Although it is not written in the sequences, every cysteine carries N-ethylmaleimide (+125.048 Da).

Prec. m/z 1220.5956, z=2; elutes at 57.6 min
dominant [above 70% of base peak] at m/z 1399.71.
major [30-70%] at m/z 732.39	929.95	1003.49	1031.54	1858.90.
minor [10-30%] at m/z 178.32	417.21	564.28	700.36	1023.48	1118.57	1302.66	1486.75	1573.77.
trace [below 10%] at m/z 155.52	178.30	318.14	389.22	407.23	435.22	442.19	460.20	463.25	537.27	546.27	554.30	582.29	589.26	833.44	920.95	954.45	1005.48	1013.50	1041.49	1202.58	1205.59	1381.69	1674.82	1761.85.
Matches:
1. FTSVFPSTSSPPSSPTTPTASQTK	0.99
Mods: none | Chemical formula: C107H166N26O39 | Calculated monoisotopic mass: 2439.1805 Da | Precursor error: -1.6 ppm | Backbone bonds with an ion: 14 of 23 | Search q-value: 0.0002 | Source protein: BY PROTMAP: gi|472581915|gb|EMS19623.1| kinesin family member 20/23 [Rhodosporidium toruloides NP11] gi|647394960|emb|CDR36196.1| RHTO0S01e16358g1_1 [Rhodosporidium toruloides] (FGENESH: predicted gene_1.748, A0A0K3C8F1) | Observed mass: 2439.177 Da
Identified fragments: {"b_3-H2O": 318.14, "a_4": 407.23, "b_4-H2O": 417.21, "b_4": 435.22, "y_4": 463.25, "a_5": 554.30, "b_5-H2O": 564.28, "b_5": 582.29, "y_14 2+": 700.36, "y_7": 732.39, "y_8": 833.44, "y_19-H2O 2+": 920.95, "y_19 2+": 929.95, "b_9": 954.45, "y_20 2+": 1003.49, "a_10": 1013.50, "b_10-H2O": 1023.48, "y_10": 1031.54, "b_10": 1041.49, "y_11": 1118.57, "y_12": 1205.59, "y_13": 1302.66, "y_14-H2O": 1381.69, "y_14": 1399.71, "y_15": 1486.75, "y_16": 1573.77, "y_17": 1674.82, "y_18": 1761.85, "y_19": 1858.90}

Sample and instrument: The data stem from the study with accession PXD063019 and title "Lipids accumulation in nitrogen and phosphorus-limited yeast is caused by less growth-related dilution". The study covers Yarrowia lipolytica and Rhodotorula toruloides. The sample was digested using trypsin. How were the ions fragmented? By HCD.